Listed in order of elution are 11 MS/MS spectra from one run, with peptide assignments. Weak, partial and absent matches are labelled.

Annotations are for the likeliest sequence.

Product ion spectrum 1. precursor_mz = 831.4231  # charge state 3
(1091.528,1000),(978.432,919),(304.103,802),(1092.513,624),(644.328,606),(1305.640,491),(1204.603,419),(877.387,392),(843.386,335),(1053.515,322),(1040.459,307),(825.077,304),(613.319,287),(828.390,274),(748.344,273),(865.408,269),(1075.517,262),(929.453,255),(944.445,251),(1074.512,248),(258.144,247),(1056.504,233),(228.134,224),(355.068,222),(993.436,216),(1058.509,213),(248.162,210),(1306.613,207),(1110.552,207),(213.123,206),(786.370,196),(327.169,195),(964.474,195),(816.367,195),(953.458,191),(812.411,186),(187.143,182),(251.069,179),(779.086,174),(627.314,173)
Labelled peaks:
248.162	y2
748.344	y6
877.387	y7
978.432	y8
1091.528	y9
1204.603	y10
1305.640	y11
258.144	b3
1058.509	b10
644.328	b12(2+)
825.077	parent-H2O(3+)
228.134	VQ internal
Rank 1: SAVQSVKDENKTILTEEQNETK picked at isotope +1
Match probability: 0.90
PTMs: none | Matched intensity: 42% | Backbone bonds with an ion: 9 of 21 | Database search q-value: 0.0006

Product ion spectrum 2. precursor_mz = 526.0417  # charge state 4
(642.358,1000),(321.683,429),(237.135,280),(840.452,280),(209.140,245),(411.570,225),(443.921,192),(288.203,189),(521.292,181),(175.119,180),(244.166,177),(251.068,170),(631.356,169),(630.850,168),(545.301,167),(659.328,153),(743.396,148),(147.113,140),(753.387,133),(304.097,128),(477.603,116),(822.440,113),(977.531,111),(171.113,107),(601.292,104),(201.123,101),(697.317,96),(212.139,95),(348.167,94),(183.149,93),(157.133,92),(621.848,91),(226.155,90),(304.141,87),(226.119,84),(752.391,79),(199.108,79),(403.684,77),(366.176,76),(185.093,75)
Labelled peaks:
175.119	y1
288.203	y2
545.301	y4
642.358	y5
321.683	y5(2+)
743.396	y6
840.452	y7
237.135	b2
366.176	b3
697.317	b6
630.850	b11(2+)
822.440	y7-H2O
348.167	b3-H2O
621.848	b11-H2O(2+)
209.140	a2
521.292	parent-H2O(4+)
171.113	PT-CO internal
199.108	PT internal
226.119	PQ internal
226.155	KP internal
631.356	b11(2+)+i
Rank 1: HVETTEKKPPLPTPQELR picked at isotope +1
Match probability: 0.99
PTMs: none | Matched intensity: 64% | Backbone bonds with an ion: 9 of 17 | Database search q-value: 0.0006

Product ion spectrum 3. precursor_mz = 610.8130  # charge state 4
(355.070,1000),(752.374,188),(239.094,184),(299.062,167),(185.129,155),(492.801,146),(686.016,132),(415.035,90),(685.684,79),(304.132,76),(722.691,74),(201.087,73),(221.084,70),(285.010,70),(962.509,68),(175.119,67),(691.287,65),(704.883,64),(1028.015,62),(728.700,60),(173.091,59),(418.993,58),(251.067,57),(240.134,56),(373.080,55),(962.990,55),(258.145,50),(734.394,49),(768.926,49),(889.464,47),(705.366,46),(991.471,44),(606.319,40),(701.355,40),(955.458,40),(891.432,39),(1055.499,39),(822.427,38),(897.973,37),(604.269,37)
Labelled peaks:
492.801	y8(2+)
704.883	y12(2+)
768.926	y13(2+)
897.973	y15(2+)
962.509	y16(2+)
1028.015	y17(2+)
685.684	y17(3+)
728.700	y18(3+)
752.374	y19(3+)
185.129	b2
258.145	y2-NH3
889.464	y15-NH3(2+)
686.016	y17(3+)+i
Rank 1: ALAEMEEEKAHTDQRLQALQK picked at isotope +1
Match probability: 0.90
PTMs: none | Matched intensity: 30% | Backbone bonds with an ion: 8 of 20 | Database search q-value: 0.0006

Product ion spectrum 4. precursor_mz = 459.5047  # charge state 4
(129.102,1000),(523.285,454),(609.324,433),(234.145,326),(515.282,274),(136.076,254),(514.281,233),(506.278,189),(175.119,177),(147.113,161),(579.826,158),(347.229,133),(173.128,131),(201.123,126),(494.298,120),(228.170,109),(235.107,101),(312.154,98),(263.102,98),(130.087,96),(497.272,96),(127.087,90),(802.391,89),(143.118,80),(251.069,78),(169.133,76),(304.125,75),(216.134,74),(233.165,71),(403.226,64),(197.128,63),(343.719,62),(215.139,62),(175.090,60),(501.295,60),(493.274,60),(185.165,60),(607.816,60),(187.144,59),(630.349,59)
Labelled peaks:
147.113	y1
234.145	y2
347.229	y3
494.298	y4
609.324	y5
403.226	y7(2+)
228.170	b2
515.282	b10(2+)
129.102	y1-H2O
130.087	y1-NH3
216.134	y2-H2O
506.278	b10-H2O(2+)
312.154	PVD internal
Rank 1: VKLGKGEESTPVDFISK picked at isotope +1
Match probability: 0.99
PTMs: none | Matched intensity: 51% | Backbone bonds with an ion: 7 of 16 | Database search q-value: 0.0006

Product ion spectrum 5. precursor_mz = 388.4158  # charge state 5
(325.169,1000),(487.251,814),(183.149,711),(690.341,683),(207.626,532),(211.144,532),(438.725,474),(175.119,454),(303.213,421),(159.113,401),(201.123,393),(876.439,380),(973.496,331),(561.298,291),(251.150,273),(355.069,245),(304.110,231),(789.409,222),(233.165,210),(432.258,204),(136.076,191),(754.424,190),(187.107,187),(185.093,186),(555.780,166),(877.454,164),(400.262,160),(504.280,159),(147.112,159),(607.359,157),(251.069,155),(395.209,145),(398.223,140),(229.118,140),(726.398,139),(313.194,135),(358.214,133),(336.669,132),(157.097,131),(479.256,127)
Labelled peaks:
175.119	y1
303.213	y2
432.258	y3
561.298	y4
690.341	y5
789.409	y6
395.209	y6(2+)
876.439	y7
438.725	y7(2+)
973.496	y8
487.251	y8(2+)
325.169	y8(3+)
555.780	y9(2+)
211.144	b2
358.214	b3
207.626	y3-H2O(2+)
336.669	y5-H2O(2+)
183.149	a2
157.097	PS-CO internal
159.113	SV-CO internal
185.093	PS internal
187.107	SV internal
201.123	DL-CO internal
229.118	DL internal
251.150	LH internal
504.280	LFKD internal
Rank 1: PLFKDLLHPSVEEEKR picked at isotope +1
Match probability: 0.99
PTMs: none | Matched intensity: 80% | Backbone bonds with an ion: 11 of 15 | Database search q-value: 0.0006

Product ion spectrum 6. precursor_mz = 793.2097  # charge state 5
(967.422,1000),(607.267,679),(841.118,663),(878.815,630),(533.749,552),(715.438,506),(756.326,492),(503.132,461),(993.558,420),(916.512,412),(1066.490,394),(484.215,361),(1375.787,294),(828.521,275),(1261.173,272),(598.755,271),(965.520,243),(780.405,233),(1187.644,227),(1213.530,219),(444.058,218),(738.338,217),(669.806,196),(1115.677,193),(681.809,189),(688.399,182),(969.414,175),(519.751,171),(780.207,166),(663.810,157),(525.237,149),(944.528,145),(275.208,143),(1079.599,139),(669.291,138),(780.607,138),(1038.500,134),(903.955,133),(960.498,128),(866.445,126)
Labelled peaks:
275.208	y2
715.438	y6
828.521	y7
1115.677	y10
1375.787	y12
688.399	y12(2+)
1079.599	y20(2+)
1187.644	y22(2+)
1261.173	y23(2+)
841.118	y23(3+)
878.815	y24(3+)
916.512	y25(3+)
965.520	y26(3+)
669.291	b6
756.326	b7
967.422	b9
484.215	b9(2+)
1066.490	b10
533.749	b10(2+)
1213.530	b11
607.267	b11(2+)
663.810	b12(2+)
525.237	b10-NH3(2+)
598.755	b11-NH3(2+)
1038.500	a10
Rank 1: NGDRPESPNVM(ox)IIFTDGGTHKSSKPYSTVLPTLEKK picked at isotope +2
Match probability: 0.90
PTMs: oxidation on M11 | Matched intensity: 74% | Backbone bonds with an ion: 14 of 35 | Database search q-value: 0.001

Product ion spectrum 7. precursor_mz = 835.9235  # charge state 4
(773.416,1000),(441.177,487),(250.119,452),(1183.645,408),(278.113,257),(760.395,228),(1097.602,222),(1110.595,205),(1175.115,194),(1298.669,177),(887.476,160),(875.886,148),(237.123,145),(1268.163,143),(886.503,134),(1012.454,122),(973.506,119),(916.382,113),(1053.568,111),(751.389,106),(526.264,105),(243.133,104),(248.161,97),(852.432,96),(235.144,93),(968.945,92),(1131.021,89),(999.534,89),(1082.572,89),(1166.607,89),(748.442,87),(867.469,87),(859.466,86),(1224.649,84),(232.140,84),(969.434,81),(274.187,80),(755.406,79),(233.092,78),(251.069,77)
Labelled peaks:
248.161	y2
773.416	y7
886.503	y8
1053.568	y18(2+)
1110.595	y20(2+)
1175.115	y21(2+)
1224.649	y22(2+)
1268.163	y23(2+)
278.113	b2
441.177	b3
755.406	y7-H2O
1166.607	y21-NH3(2+)
250.119	a2
526.264	PANKD internal
Rank 1: NYYVTYSVEGGPYLAYKENQLIPANKDTK picked at isotope +2
Match probability: 0.90
PTMs: none | Matched intensity: 51% | Backbone bonds with an ion: 10 of 28 | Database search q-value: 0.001

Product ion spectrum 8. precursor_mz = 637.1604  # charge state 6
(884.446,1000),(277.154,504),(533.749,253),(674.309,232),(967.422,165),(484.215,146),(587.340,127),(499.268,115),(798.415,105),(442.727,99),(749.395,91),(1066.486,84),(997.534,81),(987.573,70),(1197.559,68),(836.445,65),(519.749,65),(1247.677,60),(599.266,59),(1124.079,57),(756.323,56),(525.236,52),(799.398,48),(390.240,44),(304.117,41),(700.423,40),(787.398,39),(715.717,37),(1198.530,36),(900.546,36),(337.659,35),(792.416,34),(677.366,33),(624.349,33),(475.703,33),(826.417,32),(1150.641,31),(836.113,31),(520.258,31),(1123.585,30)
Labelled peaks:
587.340	y5
700.423	y6
900.546	y8
987.573	y9
1150.641	y10
1247.677	y11
624.349	y11(2+)
677.366	y19(3+)
715.717	y20(3+)
1123.585	y21(2+)
749.395	y21(3+)
798.415	y22(3+)
836.113	y23(3+)
756.323	b7
967.422	b9
484.215	b9(2+)
1066.486	b10
533.749	b10(2+)
599.266	b11(2+)
475.703	b9-NH3(2+)
525.236	b10-NH3(2+)
836.445	y23(3+)+i
1124.079	y21(2+)+i
Rank 1: NGDRPESPNVMIIFTDGGTHKSSKPYSTVLPTLEK picked at isotope +2
Match probability: 0.90
PTMs: none | Matched intensity: 40% | Backbone bonds with an ion: 15 of 34 | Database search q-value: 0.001

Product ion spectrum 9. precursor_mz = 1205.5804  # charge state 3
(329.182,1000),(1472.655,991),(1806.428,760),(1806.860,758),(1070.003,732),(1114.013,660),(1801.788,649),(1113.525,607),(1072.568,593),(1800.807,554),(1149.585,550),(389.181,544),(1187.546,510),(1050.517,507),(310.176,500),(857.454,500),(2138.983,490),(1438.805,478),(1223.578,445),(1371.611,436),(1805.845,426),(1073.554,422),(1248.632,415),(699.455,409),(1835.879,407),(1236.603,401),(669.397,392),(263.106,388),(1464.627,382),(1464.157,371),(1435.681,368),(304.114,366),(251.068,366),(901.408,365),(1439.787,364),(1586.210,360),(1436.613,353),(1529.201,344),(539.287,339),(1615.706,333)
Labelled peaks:
310.176	y2
857.454	y6
1236.603	y9
1615.706	y12
1800.807	y14
2138.983	y17
1070.003	y17(2+)
1113.525	y18(2+)
1472.655	y24(2+)
1529.201	y25(2+)
1586.210	y26(2+)
329.182	b3
669.397	b6
1371.611	y22-NH3(2+)
1464.157	y24-NH3(2+)
539.287	b5-NH3
1223.578	b11-NH3
1806.860	parent(2+)
Rank 1: TLNLNLGQQEEFSPLQGQCFEYTDREYVYK picked at isotope +2
Match probability: 0.90

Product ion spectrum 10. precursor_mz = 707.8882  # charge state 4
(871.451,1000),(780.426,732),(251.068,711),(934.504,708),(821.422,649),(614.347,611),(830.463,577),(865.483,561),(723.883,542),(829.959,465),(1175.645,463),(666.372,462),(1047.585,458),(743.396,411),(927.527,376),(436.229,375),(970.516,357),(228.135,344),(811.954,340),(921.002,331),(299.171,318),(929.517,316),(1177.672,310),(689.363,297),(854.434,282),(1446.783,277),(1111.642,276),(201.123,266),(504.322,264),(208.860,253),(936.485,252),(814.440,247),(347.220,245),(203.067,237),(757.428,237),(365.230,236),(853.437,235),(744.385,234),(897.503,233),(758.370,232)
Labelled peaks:
821.422	y6
934.504	y7
1047.585	y8
1175.645	y9
666.372	y11(2+)
723.883	y12(2+)
780.426	y13(2+)
829.959	y14(2+)
865.483	y15(2+)
929.517	y16(2+)
614.347	b6
743.396	b7
871.451	b8
436.229	b8(2+)
970.516	b9
1111.642	y9-CH4SO
897.503	y16-CH4SO(2+)
921.002	y16-NH3(2+)
853.437	b8-H2O
854.434	b8-NH3
228.135	QV internal
299.171	VQA internal
830.463	y14(2+)+i
Rank 1: LGKSEVEQVQAVIDGVQLLIEM(ox)EKR picked at isotope +1
Match probability: 0.99
PTMs: oxidation on M22 | Matched intensity: 68% | Backbone bonds with an ion: 13 of 24 | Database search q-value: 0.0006

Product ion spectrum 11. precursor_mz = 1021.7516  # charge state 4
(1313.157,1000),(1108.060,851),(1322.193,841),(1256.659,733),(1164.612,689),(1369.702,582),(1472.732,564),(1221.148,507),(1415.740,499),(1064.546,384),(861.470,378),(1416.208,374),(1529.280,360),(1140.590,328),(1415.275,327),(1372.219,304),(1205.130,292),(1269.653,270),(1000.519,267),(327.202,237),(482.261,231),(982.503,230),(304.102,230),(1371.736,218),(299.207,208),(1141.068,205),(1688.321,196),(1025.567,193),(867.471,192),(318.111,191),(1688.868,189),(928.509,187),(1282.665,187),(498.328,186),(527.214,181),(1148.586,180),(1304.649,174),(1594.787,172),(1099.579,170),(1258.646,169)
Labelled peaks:
482.261	y4
928.509	y8
861.470	y15(2+)
1000.519	y17(2+)
1064.546	y18(2+)
1108.060	y19(2+)
1164.612	y20(2+)
1221.148	y21(2+)
1256.659	y22(2+)
1322.193	y23(2+)
1371.736	y24(2+)
1472.732	y26(2+)
1529.280	y27(2+)
1594.787	y28(2+)
1313.157	y23-H2O(2+)
527.214	b6-NH3
318.111	DAM internal
Rank 1: SVGADNYDAMLDSVMALISQYDVGRDKTHFSIVTYAK picked at isotope +3
Match probability: 0.80
Could also be: SVGADN(deam)YDAMLDSVMALISQYDVGRDKTHFSIVTYAK picked at isotope +2 (0.05)

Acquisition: Taxonomy: Pocillopora acuta. Sample conditions: material: whole larvae (pool of 10); time: planula larva. Enzyme: trypsin. Run on Q Exactive HF, fragmented with HCD.